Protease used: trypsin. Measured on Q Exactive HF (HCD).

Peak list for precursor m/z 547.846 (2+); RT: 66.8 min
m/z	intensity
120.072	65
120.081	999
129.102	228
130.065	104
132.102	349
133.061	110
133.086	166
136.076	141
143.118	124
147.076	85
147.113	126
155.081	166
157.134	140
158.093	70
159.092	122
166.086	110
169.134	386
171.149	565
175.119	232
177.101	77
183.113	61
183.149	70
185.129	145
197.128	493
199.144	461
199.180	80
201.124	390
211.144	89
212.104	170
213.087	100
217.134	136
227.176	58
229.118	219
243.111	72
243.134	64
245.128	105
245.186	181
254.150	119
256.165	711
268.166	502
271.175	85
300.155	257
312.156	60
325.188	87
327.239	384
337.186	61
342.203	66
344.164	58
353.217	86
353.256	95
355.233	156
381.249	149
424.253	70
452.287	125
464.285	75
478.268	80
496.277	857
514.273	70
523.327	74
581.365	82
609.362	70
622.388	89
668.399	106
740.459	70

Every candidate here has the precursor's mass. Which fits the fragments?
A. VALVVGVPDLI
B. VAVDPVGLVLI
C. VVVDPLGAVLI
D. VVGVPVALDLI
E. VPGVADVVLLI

D, which is VVGVPVALDLI.

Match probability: 99%
Peaks accounted for:
ion	m/z
y1	132.102
a2	171.149
b2	199.144
y2-H2O	227.176
y2	245.186
int(GVP)	254.150
b3	256.165
int(PVA)	268.166
int(ALD)	300.155
a4	327.239
y3-H2O	342.203
int(VGVP)	353.217
b4	355.233
int(PVAL)	381.249
b5	452.287
int(PVALD)	496.277
int(PVALDL)	609.362
b7	622.388
y7	740.459